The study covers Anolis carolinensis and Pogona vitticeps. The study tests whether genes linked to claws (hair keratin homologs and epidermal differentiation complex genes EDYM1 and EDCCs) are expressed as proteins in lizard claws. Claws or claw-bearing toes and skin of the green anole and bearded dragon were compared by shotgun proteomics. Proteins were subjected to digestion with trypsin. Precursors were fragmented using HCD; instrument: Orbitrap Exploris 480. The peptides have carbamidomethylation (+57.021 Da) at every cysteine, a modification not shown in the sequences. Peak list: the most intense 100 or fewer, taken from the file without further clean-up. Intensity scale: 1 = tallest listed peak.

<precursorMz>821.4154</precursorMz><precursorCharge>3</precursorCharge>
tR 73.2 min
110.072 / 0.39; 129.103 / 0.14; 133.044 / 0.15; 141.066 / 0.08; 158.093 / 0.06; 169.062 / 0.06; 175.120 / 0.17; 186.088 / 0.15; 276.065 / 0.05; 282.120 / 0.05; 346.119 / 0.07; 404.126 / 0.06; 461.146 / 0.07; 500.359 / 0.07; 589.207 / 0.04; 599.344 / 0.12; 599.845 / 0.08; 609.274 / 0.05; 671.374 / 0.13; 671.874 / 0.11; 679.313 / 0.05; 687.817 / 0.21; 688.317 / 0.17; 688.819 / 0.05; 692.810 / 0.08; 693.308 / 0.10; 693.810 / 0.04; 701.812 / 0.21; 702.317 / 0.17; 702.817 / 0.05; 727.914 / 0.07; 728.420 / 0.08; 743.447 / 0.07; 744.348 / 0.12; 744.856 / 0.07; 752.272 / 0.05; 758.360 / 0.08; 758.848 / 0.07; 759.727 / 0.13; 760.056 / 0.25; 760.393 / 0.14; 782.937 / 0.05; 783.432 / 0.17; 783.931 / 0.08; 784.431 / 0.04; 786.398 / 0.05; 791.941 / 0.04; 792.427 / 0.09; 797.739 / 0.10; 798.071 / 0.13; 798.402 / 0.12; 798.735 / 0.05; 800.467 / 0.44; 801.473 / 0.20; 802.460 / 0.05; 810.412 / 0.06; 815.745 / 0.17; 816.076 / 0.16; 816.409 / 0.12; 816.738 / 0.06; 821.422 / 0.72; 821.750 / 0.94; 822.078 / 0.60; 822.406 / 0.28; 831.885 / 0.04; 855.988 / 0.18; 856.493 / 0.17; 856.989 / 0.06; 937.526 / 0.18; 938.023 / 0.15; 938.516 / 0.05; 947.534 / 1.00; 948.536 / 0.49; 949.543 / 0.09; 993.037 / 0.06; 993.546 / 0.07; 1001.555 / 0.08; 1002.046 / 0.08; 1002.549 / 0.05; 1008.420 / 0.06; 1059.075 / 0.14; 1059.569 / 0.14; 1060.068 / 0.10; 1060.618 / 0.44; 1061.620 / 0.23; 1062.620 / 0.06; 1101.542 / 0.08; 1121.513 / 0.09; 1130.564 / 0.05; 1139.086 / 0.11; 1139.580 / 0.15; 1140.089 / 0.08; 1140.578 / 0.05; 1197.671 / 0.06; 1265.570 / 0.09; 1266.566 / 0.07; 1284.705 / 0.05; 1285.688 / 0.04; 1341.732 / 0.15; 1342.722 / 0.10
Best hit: ANCDQYKQIGSHLFGNELIVR
Certainty: high, 99%
Mods: only the fixed ones
Chemical formula: C107H168N32O33S
Precursor error: +2.9 ppm
Intensity explained: 87%
From protein: Alpha-fetoprotein-like (LOC110089918, A0A6J0V7Y0)
Position in protein: 417-437
Neutral mass: 2461.224 Da
Order taken from the database: N16-E17, L18-V20
Labelled peaks: 110.072 (imm. H) | 133.044 (imm. C(cam)) | 158.093 (a2+) | 169.062 (b2-NH3+) | 175.120 (y1+) | 186.088 (b2+) | 276.065 (internal CD) | 282.120 (internal GSH) | 346.119 (b3+) | 404.126 (internal CDQ) | 461.146 (b4+) | 500.359 (y4+) | 589.207 (b5+) | 599.344 (y10++) | 599.845 (y10++ isotope) | 671.374 (y12++) | 671.874 (y12++ isotope) | 692.810 (b12-H2O++) | 693.308 (b12-NH3++) | 693.810 (b12-NH3++ isotope) | 701.812 (b12++) | 702.317 (b12++ isotope) | 702.817 (b12++ 2nd isotope) | 727.914 (y13++) | 728.420 (y13++ isotope) | 743.447 (y6+) | 752.272 (b6+) | 758.360 (b13++) | 759.727 (y19+++) | 760.056 (y19+++ isotope) | 760.393 (y19+++ 2nd isotope) | 782.937 (y14-H2O++) | 783.432 (y7-NH3+) | 784.431 (y7-NH3+ isotope) | 791.941 (y14++) | 797.739 (y20+++) | 798.071 (y20+++ isotope) | 798.402 (y20+++ 2nd isotope) | 798.735 (y20+++ 3rd isotope) | 800.467 (y7+) | 801.473 (y7+ isotope) | 815.745 (p-NH3+++) | 816.076 (p-NH3+++ isotope) | 816.409 (p-NH3+++ 2nd isotope) | 816.738 (p-NH3+++ 3rd isotope) | 821.422 (p+++) | 821.750 (p+++ isotope) | 822.078 (p+++ 2nd isotope) | 822.406 (p+++ 3rd isotope) | 831.885 (b14++) | 855.988 (y15++) | 856.493 (y15++ isotope) | 856.989 (y15++ 2nd isotope) | 937.526 (y16++) | 938.023 (y16++ isotope) | 947.534 (y8+) | 948.536 (y8+ isotope) | 949.543 (y8+ 2nd isotope) | 993.037 (y17-NH3++) | 993.546 (y17-NH3++ isotope) | 1001.555 (y17++) | 1008.420 (b8+) | 1059.075 (y18++) | 1059.569 (y18++ isotope) | 1060.068 (y18++ 2nd isotope) | 1060.618 (y9+) | 1061.620 (y9+ isotope) | 1062.620 (y9+ 2nd isotope) | 1121.513 (b9+) | 1130.564 (y19-NH3++) | 1139.086 (y19++) | 1139.580 (y19++ isotope) | 1140.089 (y19++ 2nd isotope) | 1197.671 (y10+) | 1265.570 (b11+) | 1266.566 (b11+ isotope) | 1284.705 (y11+) | 1341.732 (y12+)